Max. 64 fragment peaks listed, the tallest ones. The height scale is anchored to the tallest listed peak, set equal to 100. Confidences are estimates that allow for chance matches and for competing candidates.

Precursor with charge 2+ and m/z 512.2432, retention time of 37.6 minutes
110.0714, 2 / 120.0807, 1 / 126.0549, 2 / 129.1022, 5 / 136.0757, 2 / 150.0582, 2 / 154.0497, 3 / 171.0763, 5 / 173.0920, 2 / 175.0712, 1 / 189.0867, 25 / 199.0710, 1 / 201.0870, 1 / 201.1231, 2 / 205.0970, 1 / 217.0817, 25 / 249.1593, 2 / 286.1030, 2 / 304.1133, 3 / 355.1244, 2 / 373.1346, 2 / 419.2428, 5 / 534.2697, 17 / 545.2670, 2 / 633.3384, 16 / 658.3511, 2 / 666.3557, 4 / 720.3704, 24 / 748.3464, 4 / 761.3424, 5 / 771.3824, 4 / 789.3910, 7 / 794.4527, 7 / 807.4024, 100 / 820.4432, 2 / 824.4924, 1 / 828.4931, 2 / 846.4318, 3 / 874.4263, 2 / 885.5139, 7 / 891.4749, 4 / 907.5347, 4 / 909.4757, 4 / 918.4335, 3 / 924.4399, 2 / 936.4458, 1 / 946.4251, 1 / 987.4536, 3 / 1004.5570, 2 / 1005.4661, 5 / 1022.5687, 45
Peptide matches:
* SESSVDRLM (0.99)
Modifications: none
Elemental formula: C40H70N12O17S
Matched intensity: 65%
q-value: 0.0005
Species: Homo sapiens
Neutral mass: 1022.472 Da
Residues the ladder does not order: none
Identified fragments: 150.0582 y_1; 175.0712 internal-SS; 189.0867 a_2; 199.0710 b_2-H2O; 217.0817 b_2; 286.1030 b_3-H2O; 304.1133 b_3; 373.1346 b_4-H2O; 419.2428 y_3; 534.2697 y_4; 633.3384 y_5; 720.3704 y_6; 761.3424 b_7; 789.3910 y_7-H2O; 807.4024 y_7; 846.4318 a_8; 874.4263 b_8; 918.4335 y_8-H2O; 936.4458 y_8

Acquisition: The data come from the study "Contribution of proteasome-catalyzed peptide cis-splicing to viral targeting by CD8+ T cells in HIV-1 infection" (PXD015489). The sample was sourced from Homo sapiens. Recorded for this sample: strain: C8166; material: T cell line cells; treatment: uninfected; extract: HLA class I-bound peptides (W6/32 immunoprecipitation). The samples were not digested with a protease. Data acquired on Orbitrap Fusion Lumos.